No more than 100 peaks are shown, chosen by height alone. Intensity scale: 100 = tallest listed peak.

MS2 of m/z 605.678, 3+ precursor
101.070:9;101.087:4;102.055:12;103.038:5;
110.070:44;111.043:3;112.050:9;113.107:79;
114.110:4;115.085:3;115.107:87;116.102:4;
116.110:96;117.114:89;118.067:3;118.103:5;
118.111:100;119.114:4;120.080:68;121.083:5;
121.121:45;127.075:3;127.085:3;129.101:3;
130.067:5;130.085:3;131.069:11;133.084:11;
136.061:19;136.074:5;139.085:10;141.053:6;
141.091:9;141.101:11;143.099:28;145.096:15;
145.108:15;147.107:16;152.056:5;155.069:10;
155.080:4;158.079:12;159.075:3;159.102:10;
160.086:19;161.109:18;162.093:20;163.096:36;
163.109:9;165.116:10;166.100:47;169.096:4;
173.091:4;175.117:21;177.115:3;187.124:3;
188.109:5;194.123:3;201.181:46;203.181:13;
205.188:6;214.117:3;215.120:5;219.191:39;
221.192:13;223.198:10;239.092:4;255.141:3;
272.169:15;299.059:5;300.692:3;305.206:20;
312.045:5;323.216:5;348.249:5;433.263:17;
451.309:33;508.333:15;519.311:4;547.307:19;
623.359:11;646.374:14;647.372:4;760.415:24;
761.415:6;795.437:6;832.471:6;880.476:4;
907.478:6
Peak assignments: 451.309: y1 | 508.333: y2 | 623.359: y3 | 795.437: y5 | 433.263: b1 | 547.307: b2 | 646.374: b3 | 760.415: b4 | 907.478: b5 | 519.311: a2 | 101.070: imm Q | 305.206: tag ion | 113.107: reporter | 114.110: reporter | 115.107: reporter | 116.102: reporter | 116.110: reporter | 117.114: reporter | 118.103: reporter | 118.111: reporter | 119.114: reporter | 121.121: reporter | 647.372: b3 13C | 761.415: b4 13C
Possible peptides:
1. (itraq8)-QNVNFLTADGK(itraq8) | firm
Monoisotopic mass: 1814.0148 Da; Backbone bonds with an ion: 9 of 10; Protein match: Endoplasmic reticulum protein 44, isoform A (ERp44, Q95TL8); Location: 299-309; Species: Drosophila melanogaster; Precursor neutral mass: 1814.012 Da; Residues whose order the peaks leave open: T7-A8

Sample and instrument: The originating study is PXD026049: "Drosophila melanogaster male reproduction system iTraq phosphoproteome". The sample comes from Drosophila melanogaster. The sample: material: male reproductive system (testis, accessory gland, ejaculatory duct, ejaculatory bulb); extract: TiO2 phosphopeptide enrichment; mixed conditions: Wolbachia wMel-infected and uninfected males, 3 replicates each. The protein sample was treated with trypsin for digestion. Instrument = Q Exactive HF; fragmentation = HCD.